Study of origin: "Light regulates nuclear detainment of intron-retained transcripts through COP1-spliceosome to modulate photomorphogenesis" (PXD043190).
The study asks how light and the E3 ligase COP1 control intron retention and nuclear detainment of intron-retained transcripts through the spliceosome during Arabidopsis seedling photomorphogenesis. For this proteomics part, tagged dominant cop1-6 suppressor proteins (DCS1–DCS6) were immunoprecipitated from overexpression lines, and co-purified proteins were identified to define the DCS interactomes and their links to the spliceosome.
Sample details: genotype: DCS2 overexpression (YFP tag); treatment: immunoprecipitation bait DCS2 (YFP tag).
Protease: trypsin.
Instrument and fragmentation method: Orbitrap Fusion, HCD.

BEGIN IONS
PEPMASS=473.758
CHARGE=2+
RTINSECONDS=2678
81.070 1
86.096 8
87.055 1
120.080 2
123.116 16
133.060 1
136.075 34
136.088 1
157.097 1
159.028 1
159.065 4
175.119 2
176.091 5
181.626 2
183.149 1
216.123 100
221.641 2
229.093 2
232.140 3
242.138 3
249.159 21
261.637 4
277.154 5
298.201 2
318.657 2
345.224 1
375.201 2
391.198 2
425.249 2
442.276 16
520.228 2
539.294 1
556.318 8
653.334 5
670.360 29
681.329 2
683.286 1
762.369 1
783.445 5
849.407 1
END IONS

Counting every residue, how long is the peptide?
Peptide length = 8 residues.

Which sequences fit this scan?
YLNNPLGR
Estimated confidence: very strong, 99%
Alternative assignments: none in contention

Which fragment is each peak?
[(136.075, "immonium Y"), (670.360, "y6"), (249.159, "a2"), (442.276, "y4"), (556.318, "y5"), (86.096, "immonium L/I"), (783.445, "y7"), (653.334, "y6-NH3"), (277.154, "b2"), (232.140, "y2"), (175.119, "y1"), (425.249, "y4-NH3"), (391.198, "b3"), (221.641, "y4^2"), (229.093, "internal-NN"), (345.224, "y3"), (539.294, "y5-NH3"), (87.055, "immonium N")]

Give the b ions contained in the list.
b2 and b3.

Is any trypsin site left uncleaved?
Zero.

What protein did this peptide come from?
Delta(12)-fatty-acid desaturase (FAD2, P46313), residues 171 to 178 (shared; other genes: 1).

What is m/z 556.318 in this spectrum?
Assignment for m/z 556.318: y5, i.e. the last 5 residues (NPLGR), charge 1+.